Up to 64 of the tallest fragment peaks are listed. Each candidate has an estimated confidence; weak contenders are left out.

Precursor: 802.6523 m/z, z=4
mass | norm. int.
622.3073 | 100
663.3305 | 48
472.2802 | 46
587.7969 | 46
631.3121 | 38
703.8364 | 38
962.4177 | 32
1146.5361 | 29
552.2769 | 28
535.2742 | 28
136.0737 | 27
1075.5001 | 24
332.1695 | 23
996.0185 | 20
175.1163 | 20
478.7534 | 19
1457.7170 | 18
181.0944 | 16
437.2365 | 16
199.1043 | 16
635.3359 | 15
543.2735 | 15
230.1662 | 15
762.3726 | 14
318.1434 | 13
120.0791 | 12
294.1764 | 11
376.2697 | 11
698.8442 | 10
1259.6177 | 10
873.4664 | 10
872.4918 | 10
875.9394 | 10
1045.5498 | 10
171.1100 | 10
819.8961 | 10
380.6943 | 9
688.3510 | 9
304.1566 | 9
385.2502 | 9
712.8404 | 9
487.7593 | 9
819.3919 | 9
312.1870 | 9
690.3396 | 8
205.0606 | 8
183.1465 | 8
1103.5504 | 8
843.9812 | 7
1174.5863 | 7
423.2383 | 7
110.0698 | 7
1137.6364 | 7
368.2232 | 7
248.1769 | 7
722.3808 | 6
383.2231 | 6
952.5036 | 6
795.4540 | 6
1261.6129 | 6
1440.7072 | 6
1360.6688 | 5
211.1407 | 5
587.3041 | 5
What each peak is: 175.1163 = y1, 385.2502 = y3, 472.2802 = y4, 587.3041 = y5, 688.3510 = y6, 962.4177 = y8, 1075.5001 = y9, 1146.5361 = y10, 1259.6177 = y11, 1360.6688 = y12, 1457.7170 = y13, 535.2742 = b3, 663.3305 = b4, 332.1695 = b4++, 380.6943 = b5++, 873.4664 = b6, 437.2365 = b6++, 487.7593 = b7++, 1103.5504 = b8, 552.2769 = b8++, 1174.5863 = b9, 587.7969 = b9++, 1261.6129 = b10, 631.3121 = b10++, 712.8404 = b11++, 762.3726 = b12++, 819.3919 = b13++, 875.9394 = b14++, 368.2232 = y3-NH3, 478.7534 = b7-H2O++, 543.2735 = b8-H2O++, 622.3073 = b10-H2O++, 703.8364 = b11-H2O++, 635.3359 = a4, 171.1100 = int PT-CO, 181.0944 = int PT-H2O, 183.1465 = int PL-CO, 199.1043 = int PT, 211.1407 = int PL, 294.1764 = int PLT-H2O, 312.1870 = int PLT, 383.2231 = int PTIA, 110.0698 = imm. H, 136.0737 = imm. Y, 230.1662 = tag ion, 819.8961 = b13++ isotope
Best hit: (tmt)-AD(-h2o)HQPLTEASYVNLPTIALC(cam)NTDSPLR (confidence 0.85) / other (confidence 0.15)
PTMs: a TMT 6/10/11-plex tag on the N-terminus, dehydration on D2 and carbamidomethylation on C20 | Molecular formula: C137[13C]4H224N37[15N]O45S | Mass error: -13.5 ppm | Matched intensity: 84% | Bond coverage: 22 of 26 | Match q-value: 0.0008 | Taxon: Mus musculus | Measured neutral mass: 3206.580 Da | Order not fixed by the main ion series: A1-H3, C20-N21, P25-L26

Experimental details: Species of origin: Mus musculus. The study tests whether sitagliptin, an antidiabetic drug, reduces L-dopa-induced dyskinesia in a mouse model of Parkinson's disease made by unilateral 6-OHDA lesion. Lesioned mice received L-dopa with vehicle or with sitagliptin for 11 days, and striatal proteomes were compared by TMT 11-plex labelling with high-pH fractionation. Proteins were cut into peptides with trypsin. The spectra come from Orbitrap Exploris 240, and fragmentation was by HCD.